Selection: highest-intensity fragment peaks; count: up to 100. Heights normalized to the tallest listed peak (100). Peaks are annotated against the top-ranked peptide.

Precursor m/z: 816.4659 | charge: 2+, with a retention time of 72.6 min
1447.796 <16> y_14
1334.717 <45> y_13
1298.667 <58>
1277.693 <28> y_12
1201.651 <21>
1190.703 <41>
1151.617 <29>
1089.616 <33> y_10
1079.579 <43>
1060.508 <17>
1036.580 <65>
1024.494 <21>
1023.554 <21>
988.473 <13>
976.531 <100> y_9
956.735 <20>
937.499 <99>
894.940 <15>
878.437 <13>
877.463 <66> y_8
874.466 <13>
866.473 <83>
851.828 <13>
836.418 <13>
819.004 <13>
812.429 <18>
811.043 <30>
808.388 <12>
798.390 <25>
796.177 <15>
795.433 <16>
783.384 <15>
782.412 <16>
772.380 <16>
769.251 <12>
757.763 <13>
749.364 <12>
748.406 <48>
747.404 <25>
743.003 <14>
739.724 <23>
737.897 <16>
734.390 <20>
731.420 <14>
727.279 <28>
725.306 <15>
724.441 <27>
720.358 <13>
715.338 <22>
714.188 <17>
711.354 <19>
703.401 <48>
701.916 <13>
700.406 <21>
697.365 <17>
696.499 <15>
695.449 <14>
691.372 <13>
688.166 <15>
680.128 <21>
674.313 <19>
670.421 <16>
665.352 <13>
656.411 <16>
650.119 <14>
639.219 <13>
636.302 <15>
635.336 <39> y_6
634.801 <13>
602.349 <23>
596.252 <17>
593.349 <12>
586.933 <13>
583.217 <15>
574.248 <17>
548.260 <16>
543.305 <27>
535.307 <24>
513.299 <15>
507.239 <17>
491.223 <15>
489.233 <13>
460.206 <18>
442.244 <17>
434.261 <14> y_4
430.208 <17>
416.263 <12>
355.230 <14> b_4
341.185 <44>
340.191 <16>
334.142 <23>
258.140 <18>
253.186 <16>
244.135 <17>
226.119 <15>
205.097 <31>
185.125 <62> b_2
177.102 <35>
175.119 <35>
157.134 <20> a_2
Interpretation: LALGSTLVELSNSVTK, probability 99%
PTMs: none
Monoisotopic mass: 1630.9142 Da
Precursor error: +1.9 ppm
Intensity explained: 18%
Bonds covered: 8 of 15
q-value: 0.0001
From protein: Carbamoylphosphate synthetase (TGME49_215260, S8EZC1)
Location: 798-813
Stretches of unproven order: L1-A2, S5-T6, E9-L10, S11-N12, S13-K16

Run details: This one is from Toxoplasma gondii ME49. Proximity-labelling proteomics in Toxoplasma gondii to map protein neighbourhoods of the inner conoid. CF5-TurboID samples were compared with cytosolic TurboID controls, and N- and C-terminal ICAT TurboID fusions were compared with matching controls, with two to three biological replicates each. Recorded for this sample: extract: streptavidin enrichment of biotinylated proteins, in-gel tryptic digest. The enzyme used for digestion was trypsin.